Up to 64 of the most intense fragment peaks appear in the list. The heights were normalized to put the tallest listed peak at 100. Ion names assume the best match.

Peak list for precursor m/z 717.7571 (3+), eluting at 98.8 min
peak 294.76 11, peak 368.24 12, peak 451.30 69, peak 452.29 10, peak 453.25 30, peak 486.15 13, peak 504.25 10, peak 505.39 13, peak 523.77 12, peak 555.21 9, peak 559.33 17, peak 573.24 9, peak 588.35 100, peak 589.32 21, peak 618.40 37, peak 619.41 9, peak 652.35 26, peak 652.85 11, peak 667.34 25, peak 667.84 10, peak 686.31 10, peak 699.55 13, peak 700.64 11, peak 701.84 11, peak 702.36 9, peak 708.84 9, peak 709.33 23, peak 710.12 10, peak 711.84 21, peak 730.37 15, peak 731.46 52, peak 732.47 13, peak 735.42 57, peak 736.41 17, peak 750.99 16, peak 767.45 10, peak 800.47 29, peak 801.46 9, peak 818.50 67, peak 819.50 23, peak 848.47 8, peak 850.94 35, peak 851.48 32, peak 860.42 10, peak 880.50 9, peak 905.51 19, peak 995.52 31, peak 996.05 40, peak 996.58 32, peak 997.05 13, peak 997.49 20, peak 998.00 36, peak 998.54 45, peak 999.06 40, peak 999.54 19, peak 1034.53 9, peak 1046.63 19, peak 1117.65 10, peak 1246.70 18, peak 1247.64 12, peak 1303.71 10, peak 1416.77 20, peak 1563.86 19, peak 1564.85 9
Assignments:
- y1 +K(+304.21), 451.30
- y2 +H, 588.35
- y2²⁺, 294.76
- y3 +F, 735.42
- y3²⁺, 368.24
- y4 +L, 848.47
- y5 +G, 905.51
- y5²⁺, 453.25
- y6 +E, 1034.53
- y9²⁺ +PMA, 667.34
- y11²⁺ +LS, 767.45
- y13²⁺ +LI, 880.50
- b2 +(+304.21)-SL, 505.39
- b3 +I, 618.40
- b4 +L, 731.46
- b5 +S, 818.50
- b7 +PM, 1046.63
- b7²⁺, 523.77
- b8 +A, 1117.65
- b8²⁺, 559.33
- b9 +E, 1246.70
- b10 +G, 1303.71
- b10²⁺, 652.35
- b11 +L, 1416.77
- b11²⁺, 709.33
- b12 +F, 1563.86
- b13²⁺ +H, 850.94
- b5-H2O, 800.47
- p-H2O³⁺, 711.84
- y1 iso1, 452.29
- y2 iso1, 589.32
- b3 iso1, 619.41
- b4 iso1, 732.47
- y3 iso1, 736.41
- b5-H2O iso1, 801.46
- b5 iso1, 819.50
- b9 iso1, 1247.64
- b12 iso1, 1564.85
Rank 1: (+304.21)-SLILSPMAEGLFHK(+304.21)
Match probability: 0.99
Modified residues: a TMTpro tag on the N-terminus and a TMTpro tag on K14
Elemental formula: C87[13C]14H165N19[15N]4O25S
Calculated monoisotopic mass: 2150.2419 Da
Backbone bonds with an ion: 12 of 13
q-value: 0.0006
Neutral mass: 2150.249 Da
Termini: one end was not made by the enzyme

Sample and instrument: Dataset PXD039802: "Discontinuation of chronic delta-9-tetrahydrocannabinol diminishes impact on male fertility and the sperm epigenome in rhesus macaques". Species: Macaca mulatta. Sample details: run type: fraction series; material: seminal fluid; mixed conditions: pre-THC, moderate THC, heavy THC and post-discontinuation samples plus pooled reference. Cleaved with trypsin. Instrument: Orbitrap Fusion. The fragment scans are low resolution (about ±0.5 m/z).